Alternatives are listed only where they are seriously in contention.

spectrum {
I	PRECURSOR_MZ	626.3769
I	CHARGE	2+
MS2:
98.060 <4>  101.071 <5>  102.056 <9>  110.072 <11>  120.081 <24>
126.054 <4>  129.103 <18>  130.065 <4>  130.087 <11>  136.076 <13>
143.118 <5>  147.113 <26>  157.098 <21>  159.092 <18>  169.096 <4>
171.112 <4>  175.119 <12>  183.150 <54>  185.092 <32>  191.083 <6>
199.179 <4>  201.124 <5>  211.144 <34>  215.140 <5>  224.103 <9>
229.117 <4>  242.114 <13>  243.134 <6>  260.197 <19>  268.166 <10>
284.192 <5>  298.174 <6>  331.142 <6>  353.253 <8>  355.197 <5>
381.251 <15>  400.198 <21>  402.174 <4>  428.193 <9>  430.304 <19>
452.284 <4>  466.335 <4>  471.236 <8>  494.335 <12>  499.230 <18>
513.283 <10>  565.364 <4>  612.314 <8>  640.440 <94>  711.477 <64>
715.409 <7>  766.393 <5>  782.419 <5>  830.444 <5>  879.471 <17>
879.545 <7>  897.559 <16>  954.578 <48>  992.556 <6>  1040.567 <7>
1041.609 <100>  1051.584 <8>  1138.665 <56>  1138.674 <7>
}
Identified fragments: 147.113 -> y1; 260.197 -> y2; 430.304 -> y4; 640.440 -> y6; 711.477 -> y7; 897.559 -> y8; 954.578 -> y9; 1041.609 -> y10; 1138.665 -> y11; 211.144 -> b2; 298.174 -> b3; 355.197 -> b4; 612.314 -> b6; 879.471 -> b9; 992.556 -> b10; 129.103 -> y1-18; 130.087 -> y1-17; 183.150 -> a2; 143.118 -> LG-28 internal; 157.098 -> PS-28 internal; 169.096 -> AP internal; 171.112 -> LG internal; 185.092 -> PS internal; 224.103 -> PSG-18 internal; 242.114 -> PSG internal; 268.166 -> PLG internal; 331.142 -> SGW internal; 381.251 -> PLGL internal; 428.193 -> PSGW internal; 494.335 -> PLGLL internal; 499.230 -> PSGWA internal; 159.092 -> imm(W)
Matches:
- LPSGWAPLGLLK - 99%
Molecular formula: C61H98N14O14; Calculated mass: 1250.7387 Da; Explained intensity: 77%; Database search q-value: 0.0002; From protein: DinB superfamily protein (SRIMR7_37165, A0ABY3ZDD3); Residues: 50-61; Species: Streptomyces rimosus; Measured neutral mass: 1250.739 Da; Stretches of unproven order: P7-L8

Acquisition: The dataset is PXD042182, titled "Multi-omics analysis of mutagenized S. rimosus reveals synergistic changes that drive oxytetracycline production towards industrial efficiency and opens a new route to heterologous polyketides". Taxon: Streptomyces rimosus subsp. rimosus. Recorded for this sample: material: cells. Cleaved with trypsin. MS instrument: Q Exactive HF. Multiply charged fragments may be listed at their singly charged m/z, since the data were charge-deconvoluted.